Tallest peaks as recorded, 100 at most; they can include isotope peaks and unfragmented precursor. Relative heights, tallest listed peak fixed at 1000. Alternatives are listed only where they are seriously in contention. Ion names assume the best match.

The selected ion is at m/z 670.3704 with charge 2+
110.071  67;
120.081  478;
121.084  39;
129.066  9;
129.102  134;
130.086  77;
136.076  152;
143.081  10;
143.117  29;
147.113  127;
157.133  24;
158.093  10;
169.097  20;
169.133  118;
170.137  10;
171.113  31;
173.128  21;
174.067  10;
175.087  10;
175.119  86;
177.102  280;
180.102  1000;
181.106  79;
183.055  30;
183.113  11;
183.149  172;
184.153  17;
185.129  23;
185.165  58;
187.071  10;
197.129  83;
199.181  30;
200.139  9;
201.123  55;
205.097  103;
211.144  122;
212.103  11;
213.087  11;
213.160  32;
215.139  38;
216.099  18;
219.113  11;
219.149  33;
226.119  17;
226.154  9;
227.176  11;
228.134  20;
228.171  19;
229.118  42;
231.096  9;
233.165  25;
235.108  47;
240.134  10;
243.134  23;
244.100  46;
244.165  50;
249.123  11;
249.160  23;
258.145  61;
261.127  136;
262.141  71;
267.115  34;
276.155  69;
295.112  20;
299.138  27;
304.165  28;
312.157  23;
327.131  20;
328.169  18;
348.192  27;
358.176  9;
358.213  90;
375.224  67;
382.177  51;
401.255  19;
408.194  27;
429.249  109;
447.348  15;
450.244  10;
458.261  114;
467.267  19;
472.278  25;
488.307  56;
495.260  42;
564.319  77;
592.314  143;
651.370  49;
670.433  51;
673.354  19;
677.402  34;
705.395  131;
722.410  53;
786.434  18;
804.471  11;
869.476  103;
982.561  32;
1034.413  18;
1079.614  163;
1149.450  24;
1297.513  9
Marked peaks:
* 147.113 = y1 +K
* 276.155 = y2 +E
* 375.224 = y3 +V
* 488.307 = y4 +L
* 651.370 = y5 +Y
* 722.410 = y6 +A
* 869.476 = y7 +F
* 982.561 = y8 +L
* 1079.614 = y9 +P
* 261.127 = b2 +LM(ox)
* 358.176 = b3 +P
* 129.102 = y1-H2O
* 130.086 = y1-NH3
* 258.145 = y2-H2O
* 197.129 = b2-CH4SO
* 348.192 = internal AYL
* 358.213 = internal PLF
* 382.177 = internal FAY
* 429.249 = internal PLFA
* 495.260 = internal LFAY
* 592.314 = internal PLFAY
* 705.395 = internal PLFAYL
* 120.081 = imm F
* 136.076 = imm Y
* 121.084 = imm F 13C
Ranking:
1) LM(ox)PLFAYLVEK, 99%
Chemical formula: C65H102N12O16S
Intensity explained: 40%
Bond coverage: 9 of 10
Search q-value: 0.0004
Stretches of unproven order: L1-M2

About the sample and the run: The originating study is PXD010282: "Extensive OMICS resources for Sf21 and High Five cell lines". Species in the dataset: Spodoptera frugiperda and Trichoplusia ni. Sample conditions: strain: Sf21; material: cells; extract: tryptic peptides, high pH reversed-phase prefractionated; method: MaxQuant Andromeda peak list, HCD FTMS. The protease used was trypsin. Fragment m/z values are singly charged equivalents where a charge could be assigned, and as recorded otherwise.